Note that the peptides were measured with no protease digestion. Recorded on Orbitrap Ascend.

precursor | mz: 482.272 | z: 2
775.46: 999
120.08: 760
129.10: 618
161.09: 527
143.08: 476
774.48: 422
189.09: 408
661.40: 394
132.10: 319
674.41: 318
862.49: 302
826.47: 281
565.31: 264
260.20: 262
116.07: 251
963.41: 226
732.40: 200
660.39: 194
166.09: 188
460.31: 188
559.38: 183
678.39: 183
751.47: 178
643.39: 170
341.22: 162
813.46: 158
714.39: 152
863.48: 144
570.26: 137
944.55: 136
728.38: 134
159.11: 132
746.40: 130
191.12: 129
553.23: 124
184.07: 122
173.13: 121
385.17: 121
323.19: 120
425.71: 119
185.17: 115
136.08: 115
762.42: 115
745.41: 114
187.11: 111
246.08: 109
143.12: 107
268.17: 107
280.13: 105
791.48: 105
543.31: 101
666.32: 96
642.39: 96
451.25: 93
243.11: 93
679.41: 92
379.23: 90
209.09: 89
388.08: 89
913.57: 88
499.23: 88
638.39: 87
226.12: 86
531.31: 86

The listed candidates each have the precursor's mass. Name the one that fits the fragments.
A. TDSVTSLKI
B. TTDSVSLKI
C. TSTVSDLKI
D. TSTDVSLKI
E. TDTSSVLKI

Select D (TSTDVSLKI).

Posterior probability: 99%
Marked peaks: 132.10 = y1; 161.09 = a2; 189.09 = b2; 260.20 = y2; 379.23 = y7-H2O++; 460.31 = y4; 559.38 = y5; 674.41 = y6; 775.46 = y7; 862.49 = y8